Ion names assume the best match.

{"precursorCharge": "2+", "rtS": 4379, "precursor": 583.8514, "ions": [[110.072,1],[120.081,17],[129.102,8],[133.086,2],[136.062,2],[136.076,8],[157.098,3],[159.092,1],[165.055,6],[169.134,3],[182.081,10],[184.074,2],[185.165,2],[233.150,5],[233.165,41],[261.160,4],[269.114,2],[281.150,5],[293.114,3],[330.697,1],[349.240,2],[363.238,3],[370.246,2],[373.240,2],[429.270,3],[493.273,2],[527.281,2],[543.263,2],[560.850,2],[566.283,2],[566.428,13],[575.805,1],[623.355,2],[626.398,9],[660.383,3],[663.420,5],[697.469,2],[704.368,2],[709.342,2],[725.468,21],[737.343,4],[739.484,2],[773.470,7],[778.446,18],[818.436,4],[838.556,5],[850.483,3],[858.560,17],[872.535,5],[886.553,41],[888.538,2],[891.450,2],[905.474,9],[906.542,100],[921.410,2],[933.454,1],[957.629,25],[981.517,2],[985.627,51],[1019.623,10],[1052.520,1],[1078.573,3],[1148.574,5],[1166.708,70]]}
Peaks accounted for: 182.081 -> y1 +Y, 281.150 -> y2 +V, 663.420 -> y5 +RIL, 778.446 -> y6 +D, 906.542 -> y7 +K, 1019.623 -> y8 +I, 261.160 -> b2 +FI, 660.383 -> b5 +KDR, 330.697 -> b5^2, 773.470 -> b6 +I, 886.553 -> b7 +L, 985.627 -> b8 +V, 888.538 -> y7-H2O, 233.165 -> a2, 858.560 -> a7, 957.629 -> a8, 120.081 -> imm. F, 136.076 -> imm. Y
Proposed peptide: FIKDRILVY
Assignment confidence: very strong
PTMs: none | Theoretical neutral mass: 1165.6859 Da | Precursor mass error: +2.0 ppm | Intensity explained: 61% | Bond coverage: 8 of 8 | Neutral mass: 1165.688 Da | Residues whose order the peaks leave open: none

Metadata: The sample was sourced from Homo sapiens. Experimental condition: material: primary tumor tissue (colon); clinical group: colorectal adenocarcinoma; extract: HLA class I peptides (W6/32 immunoprecipitation). Enzyme field: none; sample not digested. Spectra were acquired on Orbitrap Ascend.